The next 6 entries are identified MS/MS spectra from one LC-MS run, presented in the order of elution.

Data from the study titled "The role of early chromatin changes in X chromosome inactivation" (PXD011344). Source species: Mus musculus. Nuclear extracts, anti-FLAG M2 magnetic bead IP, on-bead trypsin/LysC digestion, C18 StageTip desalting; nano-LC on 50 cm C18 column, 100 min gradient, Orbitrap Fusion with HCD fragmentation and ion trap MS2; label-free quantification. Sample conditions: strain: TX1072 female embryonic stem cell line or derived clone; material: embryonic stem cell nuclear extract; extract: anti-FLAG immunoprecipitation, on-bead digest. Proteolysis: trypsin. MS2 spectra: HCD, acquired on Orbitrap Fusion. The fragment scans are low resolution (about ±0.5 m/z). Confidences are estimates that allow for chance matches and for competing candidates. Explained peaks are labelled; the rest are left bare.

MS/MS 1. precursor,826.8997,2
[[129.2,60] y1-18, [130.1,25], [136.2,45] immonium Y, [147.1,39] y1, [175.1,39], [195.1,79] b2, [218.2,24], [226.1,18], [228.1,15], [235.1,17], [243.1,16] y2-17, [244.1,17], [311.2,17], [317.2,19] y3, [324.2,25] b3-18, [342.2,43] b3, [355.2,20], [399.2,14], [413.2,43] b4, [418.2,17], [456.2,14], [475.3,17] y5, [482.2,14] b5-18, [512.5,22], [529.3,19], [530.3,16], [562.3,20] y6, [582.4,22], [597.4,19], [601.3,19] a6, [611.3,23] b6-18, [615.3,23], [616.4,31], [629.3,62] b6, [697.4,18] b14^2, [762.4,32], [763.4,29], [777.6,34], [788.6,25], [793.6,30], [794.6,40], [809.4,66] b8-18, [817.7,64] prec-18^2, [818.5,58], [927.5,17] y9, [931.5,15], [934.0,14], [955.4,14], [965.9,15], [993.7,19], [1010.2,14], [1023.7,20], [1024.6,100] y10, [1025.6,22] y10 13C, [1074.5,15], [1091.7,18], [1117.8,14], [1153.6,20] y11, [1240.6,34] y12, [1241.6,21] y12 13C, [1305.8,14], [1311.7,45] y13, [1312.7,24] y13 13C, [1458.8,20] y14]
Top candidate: HGFASEPTTYSSAGLK (near certain, 99%)
Elemental formula: C73H109N19O25
Calculated monoisotopic mass: 1651.7842 Da
Bonds covered: 11 of 15
Neutral mass: 1651.785 Da

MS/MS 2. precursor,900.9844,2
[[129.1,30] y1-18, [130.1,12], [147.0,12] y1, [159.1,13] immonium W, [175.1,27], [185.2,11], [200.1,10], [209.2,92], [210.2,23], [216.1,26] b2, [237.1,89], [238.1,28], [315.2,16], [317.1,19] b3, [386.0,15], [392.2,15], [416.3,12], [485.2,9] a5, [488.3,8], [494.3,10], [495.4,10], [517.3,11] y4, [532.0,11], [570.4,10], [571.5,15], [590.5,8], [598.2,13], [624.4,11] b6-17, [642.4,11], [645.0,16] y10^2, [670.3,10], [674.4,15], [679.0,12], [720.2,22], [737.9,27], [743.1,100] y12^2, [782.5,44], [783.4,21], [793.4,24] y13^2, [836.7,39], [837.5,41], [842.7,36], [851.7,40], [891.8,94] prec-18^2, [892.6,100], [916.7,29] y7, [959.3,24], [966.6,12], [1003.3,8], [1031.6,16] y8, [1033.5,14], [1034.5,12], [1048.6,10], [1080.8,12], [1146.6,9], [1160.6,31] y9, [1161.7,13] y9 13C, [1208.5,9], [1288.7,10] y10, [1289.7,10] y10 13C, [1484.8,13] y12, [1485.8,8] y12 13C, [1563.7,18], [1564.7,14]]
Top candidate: TNTPVKEDWNVRITK (near certain, 99%)
Elemental formula: C79H129N23O25
Calculated monoisotopic mass: 1799.9530 Da
Bonds covered: 8 of 14
Neutral mass: 1799.954 Da

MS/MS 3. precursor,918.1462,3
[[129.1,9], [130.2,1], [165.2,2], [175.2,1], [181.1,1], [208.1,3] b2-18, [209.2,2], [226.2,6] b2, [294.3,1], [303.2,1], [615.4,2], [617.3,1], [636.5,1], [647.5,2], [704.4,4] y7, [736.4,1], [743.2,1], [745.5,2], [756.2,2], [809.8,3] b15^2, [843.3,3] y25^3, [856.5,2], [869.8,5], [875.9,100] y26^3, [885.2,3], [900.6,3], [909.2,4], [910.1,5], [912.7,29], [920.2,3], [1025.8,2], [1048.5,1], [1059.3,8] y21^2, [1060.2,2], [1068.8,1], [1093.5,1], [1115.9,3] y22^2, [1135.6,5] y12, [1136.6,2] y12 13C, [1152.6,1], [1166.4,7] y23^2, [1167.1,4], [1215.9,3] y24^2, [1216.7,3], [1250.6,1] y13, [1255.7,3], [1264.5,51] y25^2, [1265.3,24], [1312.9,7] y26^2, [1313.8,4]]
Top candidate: KPPVTLPRPTSLSQDSGSTVSQGEAGR (near certain, 99%)
Elemental formula: C115H194N36O42
Calculated monoisotopic mass: 2751.4151 Da
Bonds covered: 9 of 26
Neutral mass: 2751.417 Da

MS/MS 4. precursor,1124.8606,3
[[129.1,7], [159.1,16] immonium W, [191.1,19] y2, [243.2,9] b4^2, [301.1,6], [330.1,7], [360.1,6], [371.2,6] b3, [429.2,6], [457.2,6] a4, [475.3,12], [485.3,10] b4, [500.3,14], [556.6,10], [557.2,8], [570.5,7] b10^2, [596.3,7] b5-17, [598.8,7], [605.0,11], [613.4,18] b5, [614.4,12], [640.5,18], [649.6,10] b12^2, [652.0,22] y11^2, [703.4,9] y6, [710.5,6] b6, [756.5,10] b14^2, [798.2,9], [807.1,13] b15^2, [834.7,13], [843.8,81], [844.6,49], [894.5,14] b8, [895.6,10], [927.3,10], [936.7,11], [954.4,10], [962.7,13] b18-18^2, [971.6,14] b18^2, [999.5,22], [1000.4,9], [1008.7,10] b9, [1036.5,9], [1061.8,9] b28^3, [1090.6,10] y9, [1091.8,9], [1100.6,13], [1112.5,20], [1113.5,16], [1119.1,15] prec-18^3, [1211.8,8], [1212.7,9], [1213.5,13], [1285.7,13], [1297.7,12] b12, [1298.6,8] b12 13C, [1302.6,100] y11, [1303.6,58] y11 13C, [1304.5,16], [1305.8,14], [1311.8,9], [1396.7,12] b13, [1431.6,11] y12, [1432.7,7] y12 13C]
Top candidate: LAWNKPIANMSAVDTEEAEPDEEERENITA (near certain, 99%)
Elemental formula: C142H222N38O55S
Calculated monoisotopic mass: 3371.5463 Da
Bonds covered: 16 of 29
Neutral mass: 3371.560 Da

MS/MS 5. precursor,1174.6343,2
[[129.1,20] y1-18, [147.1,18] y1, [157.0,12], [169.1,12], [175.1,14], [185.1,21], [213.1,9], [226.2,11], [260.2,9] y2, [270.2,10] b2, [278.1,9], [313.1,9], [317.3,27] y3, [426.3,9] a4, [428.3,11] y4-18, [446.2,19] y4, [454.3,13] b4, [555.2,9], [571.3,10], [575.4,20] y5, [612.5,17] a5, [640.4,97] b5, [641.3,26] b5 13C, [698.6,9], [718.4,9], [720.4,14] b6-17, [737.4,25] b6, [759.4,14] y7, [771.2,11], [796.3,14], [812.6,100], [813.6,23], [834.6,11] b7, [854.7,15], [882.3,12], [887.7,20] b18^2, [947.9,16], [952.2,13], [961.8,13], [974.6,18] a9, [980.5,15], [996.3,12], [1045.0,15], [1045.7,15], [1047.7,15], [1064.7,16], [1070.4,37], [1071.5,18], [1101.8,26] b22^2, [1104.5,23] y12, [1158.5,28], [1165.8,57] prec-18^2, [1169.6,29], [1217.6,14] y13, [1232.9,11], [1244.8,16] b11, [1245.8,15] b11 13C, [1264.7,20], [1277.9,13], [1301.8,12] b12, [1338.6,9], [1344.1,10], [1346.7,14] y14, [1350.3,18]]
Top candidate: LRIAWPPPAELGGSGSALEEGIK (near certain, 99%)
Elemental formula: C106H170N28O32
Calculated monoisotopic mass: 2347.2536 Da
Bonds covered: 15 of 22
Neutral mass: 2347.254 Da

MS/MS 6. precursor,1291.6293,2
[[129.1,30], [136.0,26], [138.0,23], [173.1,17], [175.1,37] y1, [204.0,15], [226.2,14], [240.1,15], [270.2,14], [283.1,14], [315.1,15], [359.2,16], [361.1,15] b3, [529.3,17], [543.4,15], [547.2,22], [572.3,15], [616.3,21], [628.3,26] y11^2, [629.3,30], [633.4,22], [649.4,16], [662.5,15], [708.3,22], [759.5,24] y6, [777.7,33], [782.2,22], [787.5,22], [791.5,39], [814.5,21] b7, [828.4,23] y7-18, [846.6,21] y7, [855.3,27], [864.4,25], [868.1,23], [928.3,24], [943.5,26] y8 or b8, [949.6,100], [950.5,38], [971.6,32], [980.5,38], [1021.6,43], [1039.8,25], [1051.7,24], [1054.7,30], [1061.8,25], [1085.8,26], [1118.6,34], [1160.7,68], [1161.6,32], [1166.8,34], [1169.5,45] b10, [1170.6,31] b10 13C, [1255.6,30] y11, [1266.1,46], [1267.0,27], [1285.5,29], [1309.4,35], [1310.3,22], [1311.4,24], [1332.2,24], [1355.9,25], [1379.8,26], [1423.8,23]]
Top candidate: MKTPENLEEPSATPNPSRTPTER (very likely, 90%)
Elemental formula: C107H176N32O40S
Calculated monoisotopic mass: 2581.2442 Da
Bonds covered: 7 of 22
Neutral mass: 2581.244 Da